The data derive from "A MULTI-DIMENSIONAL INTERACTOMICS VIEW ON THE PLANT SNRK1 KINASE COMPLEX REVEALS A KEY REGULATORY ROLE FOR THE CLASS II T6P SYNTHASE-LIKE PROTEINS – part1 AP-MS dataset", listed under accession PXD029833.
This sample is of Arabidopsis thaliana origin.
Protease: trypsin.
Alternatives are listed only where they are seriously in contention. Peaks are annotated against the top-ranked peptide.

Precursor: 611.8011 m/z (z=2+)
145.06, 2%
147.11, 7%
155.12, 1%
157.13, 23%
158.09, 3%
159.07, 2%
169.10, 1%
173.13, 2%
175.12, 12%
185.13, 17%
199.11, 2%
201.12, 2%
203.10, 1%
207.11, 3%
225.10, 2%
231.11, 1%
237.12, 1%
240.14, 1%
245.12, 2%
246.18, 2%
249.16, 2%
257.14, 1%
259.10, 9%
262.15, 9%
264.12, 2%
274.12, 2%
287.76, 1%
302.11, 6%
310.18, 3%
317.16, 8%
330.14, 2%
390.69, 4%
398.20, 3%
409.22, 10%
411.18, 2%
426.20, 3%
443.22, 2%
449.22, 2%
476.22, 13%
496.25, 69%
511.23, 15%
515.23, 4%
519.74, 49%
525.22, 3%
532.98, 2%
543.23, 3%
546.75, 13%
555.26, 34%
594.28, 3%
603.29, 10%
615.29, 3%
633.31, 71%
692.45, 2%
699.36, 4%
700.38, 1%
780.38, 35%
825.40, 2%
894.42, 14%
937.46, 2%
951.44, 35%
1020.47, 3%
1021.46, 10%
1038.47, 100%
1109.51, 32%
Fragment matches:
y9 1038.47
y5 633.31
y4 496.25
y9^2 519.74
y6 780.38
y8 951.44
y10^2 555.26
y10 1109.51
a2 157.13
b2 185.13
y9-NH3^2 511.23
y7 894.42
y8^2 476.22
y10-NH3^2 546.75
y1 175.12
precursor-NH3^2 603.29
y3 409.22
SGN internal 259.10
y2 262.15
y5^2 317.16
y6^2 390.69
y9-H2O 1020.47
b5-NH3 426.20
y1-NH3 158.09
HS internal 225.10
AS internal 159.07
y2-NH3 245.12
SG internal 145.06
b5 443.22
ASGN internal 330.14
Ranked matches:
1. LASGNFHSFSR - near certain
Calculated mass: 1221.5891 Da
Share of listed intensity explained: 86%
Backbone bonds with an ion: 10 of 10
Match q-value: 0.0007
Source protein: Alpha,alpha-trehalose-phosphate synthase [UDP-forming] 5 (TPS5, O23617)
Protein positions: 12-22
Taxon: Arabidopsis thaliana
Neutral mass: 1221.588 Da
Cleavage: one end was not made by the enzyme